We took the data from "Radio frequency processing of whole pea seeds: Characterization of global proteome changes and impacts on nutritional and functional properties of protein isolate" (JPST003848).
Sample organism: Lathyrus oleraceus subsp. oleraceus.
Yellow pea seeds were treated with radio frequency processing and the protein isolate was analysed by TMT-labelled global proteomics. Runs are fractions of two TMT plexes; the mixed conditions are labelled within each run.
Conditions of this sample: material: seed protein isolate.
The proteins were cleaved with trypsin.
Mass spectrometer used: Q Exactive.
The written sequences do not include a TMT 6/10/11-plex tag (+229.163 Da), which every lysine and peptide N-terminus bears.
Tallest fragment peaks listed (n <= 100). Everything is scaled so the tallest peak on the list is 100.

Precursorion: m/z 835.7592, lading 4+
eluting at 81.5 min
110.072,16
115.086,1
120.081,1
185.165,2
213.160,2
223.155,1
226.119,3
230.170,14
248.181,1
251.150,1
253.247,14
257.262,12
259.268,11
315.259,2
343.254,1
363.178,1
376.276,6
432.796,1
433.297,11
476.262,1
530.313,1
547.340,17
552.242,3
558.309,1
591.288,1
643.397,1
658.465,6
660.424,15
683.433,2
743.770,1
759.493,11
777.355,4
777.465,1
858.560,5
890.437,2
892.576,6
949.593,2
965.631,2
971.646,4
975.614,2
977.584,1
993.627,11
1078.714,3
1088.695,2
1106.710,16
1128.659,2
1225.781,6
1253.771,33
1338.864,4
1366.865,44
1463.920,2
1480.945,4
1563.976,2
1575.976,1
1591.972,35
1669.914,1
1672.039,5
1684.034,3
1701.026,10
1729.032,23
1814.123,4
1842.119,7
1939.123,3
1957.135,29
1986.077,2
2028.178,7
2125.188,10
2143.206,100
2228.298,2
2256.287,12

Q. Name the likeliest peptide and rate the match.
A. AKPHTIFLPQHIDADLILVVLNGK
Probability: 0.99

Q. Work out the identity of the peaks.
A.
| m/z | ion |
|---|---|
| 110.07 | imm. H |
| 120.08 | imm. F |
| 185.17 | internal LV-28 |
| 213.16 | internal LV |
| 223.16 | internal HI-28 |
| 226.12 | internal PQ |
| 230.17 | tag ion |
| 251.15 | internal HI |
| 363.18 | internal PQH |
| 376.28 | y1 |
| 433.30 | y2 |
| 476.26 | internal LPQH |
| 530.31 | y3-17 |
| 547.34 | y3 |
| 591.29 | internal PQHID |
| 643.40 | y4-17 |
| 658.47 | b2 |
| 660.42 | y4 |
| 683.43 | y11-18^2 |
| 759.49 | y5 |
| 858.56 | y6 |
| 892.58 | b4 |
| 965.63 | a5 |
| 971.65 | y7 |
| 975.61 | b5-18 |
| 993.63 | b5 |
| 1078.71 | a6 |
| 1088.70 | b6-18 |
| 1106.71 | b6 |
| 1128.66 | b16^2 |
| 1225.78 | a7 |
| 1253.77 | b7 |
| 1338.86 | a8 |
| 1366.87 | b8 |
| 1463.92 | b9 |
| 1563.98 | a10 |
| 1591.97 | b10 |
| 1701.03 | a11 |
| 1729.03 | b11 |
| 1814.12 | a12 |
| 1842.12 | b12 |
| 1939.12 | b13-18 |
| 1957.14 | b13 |
| 2028.18 | b14 |
| 2125.19 | b15-18 |
| 2143.21 | b15 |
| 2228.30 | a16 |
| 2256.29 | b16 |